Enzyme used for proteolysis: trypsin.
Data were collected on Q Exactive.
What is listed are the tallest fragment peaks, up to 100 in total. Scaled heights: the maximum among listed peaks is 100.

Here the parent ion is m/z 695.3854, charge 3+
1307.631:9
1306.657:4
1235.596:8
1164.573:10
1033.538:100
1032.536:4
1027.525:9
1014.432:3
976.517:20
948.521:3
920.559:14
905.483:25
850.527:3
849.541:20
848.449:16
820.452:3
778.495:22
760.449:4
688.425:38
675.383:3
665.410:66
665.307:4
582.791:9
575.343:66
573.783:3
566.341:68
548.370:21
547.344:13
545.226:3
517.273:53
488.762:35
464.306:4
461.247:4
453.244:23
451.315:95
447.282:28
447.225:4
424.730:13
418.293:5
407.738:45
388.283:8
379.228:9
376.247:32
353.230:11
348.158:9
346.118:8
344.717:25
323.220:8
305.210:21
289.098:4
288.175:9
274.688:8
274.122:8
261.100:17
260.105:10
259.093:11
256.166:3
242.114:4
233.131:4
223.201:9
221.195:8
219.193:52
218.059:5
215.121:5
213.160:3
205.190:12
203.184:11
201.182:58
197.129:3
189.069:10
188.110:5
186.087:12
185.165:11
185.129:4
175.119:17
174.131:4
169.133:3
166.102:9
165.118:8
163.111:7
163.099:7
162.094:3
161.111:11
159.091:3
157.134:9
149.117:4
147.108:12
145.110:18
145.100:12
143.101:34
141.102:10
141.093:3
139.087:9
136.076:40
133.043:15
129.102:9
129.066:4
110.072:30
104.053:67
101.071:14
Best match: no reliable match
Observed mass: 2083.134 Da